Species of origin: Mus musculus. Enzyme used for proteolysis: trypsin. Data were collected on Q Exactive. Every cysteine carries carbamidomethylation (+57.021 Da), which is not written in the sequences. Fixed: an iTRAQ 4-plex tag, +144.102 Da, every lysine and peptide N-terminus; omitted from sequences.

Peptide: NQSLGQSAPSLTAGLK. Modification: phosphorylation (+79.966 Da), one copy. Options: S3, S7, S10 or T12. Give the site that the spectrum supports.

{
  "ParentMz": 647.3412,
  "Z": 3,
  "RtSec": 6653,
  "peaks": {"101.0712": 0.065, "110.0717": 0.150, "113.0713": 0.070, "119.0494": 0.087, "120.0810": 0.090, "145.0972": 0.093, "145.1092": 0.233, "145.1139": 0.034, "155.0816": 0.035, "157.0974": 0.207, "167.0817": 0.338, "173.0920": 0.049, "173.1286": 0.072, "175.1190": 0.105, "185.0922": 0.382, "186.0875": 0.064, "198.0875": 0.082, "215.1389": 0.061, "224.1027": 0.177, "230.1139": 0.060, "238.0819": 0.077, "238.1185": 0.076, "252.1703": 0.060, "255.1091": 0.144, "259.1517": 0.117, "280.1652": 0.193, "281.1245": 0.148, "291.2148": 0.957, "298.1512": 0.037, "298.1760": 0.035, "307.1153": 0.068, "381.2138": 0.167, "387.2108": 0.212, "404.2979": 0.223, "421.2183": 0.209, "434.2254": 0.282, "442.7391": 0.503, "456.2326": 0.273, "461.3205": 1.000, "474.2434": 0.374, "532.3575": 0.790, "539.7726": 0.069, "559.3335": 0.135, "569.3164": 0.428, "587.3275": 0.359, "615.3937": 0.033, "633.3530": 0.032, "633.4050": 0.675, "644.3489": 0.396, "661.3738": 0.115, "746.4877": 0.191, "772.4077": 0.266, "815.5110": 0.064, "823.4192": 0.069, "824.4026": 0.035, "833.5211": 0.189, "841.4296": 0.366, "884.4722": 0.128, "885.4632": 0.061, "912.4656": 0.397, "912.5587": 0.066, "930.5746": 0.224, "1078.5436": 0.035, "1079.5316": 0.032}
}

S7 is the modified position, so the peptide reads NQSLGQS(+79.97)APSLTAGLK. The fragment evidence, y7+ at 833.5211 and y8+ at 930.5746, agrees with S7 but not with S10. The ions b3+ at 474.2434, b4+ at 587.3275 and b5+ at 644.3489 fit S7 and not S3. y5+ at 633.4050, y6+ at 746.4877 and y8+ at 930.5746 will fit S7 but will not fit T12.

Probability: 99%
Assigned peaks: {"461.32": "y3+", "291.21": "y1+", "532.36": "y4+", "633.41": "y5+", "569.32": "b4-H2O+", "912.47": "b8-H3PO4+", "644.35": "b5+", "185.09": "int(PS)", "474.24": "b3+", "841.43": "y15++", "587.33": "b4+", "167.08": "int(PS-H2O)", "456.23": "b3-H2O+", "772.41": "b6+", "145.11": "tag ion", "930.57": "y8+", "404.30": "y2+", "387.21": "b2+", "157.10": "int(PS-CO)", "280.17": "int(PSL-H2O)", "746.49": "y6+", "833.52": "y7+", "559.33": "a4+", "259.15": "b1+", "145.10": "int(TA-CO)", "912.56": "y8-H2O+", "101.07": "Q immonium", "186.09": "int(GQ)", "815.51": "y7-H2O+", "215.14": "int(LT)", "230.11": "int(TAG)", "173.09": "int(TA)", "155.08": "int(TA-H2O)", "298.18": "int(PSL)", "615.39": "y5-H2O+"}